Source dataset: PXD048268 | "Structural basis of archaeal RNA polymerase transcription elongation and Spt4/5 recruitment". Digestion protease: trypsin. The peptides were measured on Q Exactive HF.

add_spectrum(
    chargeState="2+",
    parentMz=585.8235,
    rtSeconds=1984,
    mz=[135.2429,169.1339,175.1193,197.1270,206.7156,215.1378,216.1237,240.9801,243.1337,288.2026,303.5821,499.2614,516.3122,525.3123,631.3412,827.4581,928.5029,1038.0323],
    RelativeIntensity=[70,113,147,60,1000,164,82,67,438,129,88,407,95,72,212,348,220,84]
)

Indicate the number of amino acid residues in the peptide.
10 residues long.

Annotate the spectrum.
- 175.12: y1 +R
- 288.20: y2 +I
- 516.31: y4 +VE
- 631.34: y5 +D
- 827.46: y7 +PV
- 928.50: y8 +T
- 243.13: b2 +IE
- 215.14: a2
- 169.13: internal-PV-CO
- 197.13: internal-PV

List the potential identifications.
IETPVDVEIR [99%]

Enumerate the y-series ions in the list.
y1, y2, y4, y5, y7 and y8.

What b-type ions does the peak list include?
b2.

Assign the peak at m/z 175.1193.
The peak at m/z 175.1193 is y1: the last residue (R), charge 1+.